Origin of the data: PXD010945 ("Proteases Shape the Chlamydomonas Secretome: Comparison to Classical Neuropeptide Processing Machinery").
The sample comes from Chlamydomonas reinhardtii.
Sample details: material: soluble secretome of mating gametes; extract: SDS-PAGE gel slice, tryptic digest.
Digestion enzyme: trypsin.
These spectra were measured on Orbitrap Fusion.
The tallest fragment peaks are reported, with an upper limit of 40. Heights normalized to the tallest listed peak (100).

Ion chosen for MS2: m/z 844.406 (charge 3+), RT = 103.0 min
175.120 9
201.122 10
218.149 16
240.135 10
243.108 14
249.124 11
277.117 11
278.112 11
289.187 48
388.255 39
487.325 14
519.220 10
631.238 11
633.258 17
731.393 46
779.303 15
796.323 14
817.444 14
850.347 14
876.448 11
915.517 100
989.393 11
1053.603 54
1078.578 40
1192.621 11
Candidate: FENQNYAGVTTNNYALDEVVAAK 99%
Monoisotopic mass: 2530.1976 Da | Share of listed intensity explained: 76% | Backbone bonds with an ion: 12 of 22 | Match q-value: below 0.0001 | Protein: Photosystem I reaction center subunit IV, chloroplastic (PSAE, P12352) | Precursor neutral mass: 2530.196 Da
What each peak is:
y2-NH3 201.12
y2 218.15
NQ internal 243.11
a2 249.12
b2 277.12
NY internal 278.11
y3 289.19
y4 388.26
y5 487.33
b4 519.22
b5 633.26
y7 731.39
b6-NH3 779.30
b6 796.32
y9 915.52
y10 1078.58
y11 1192.62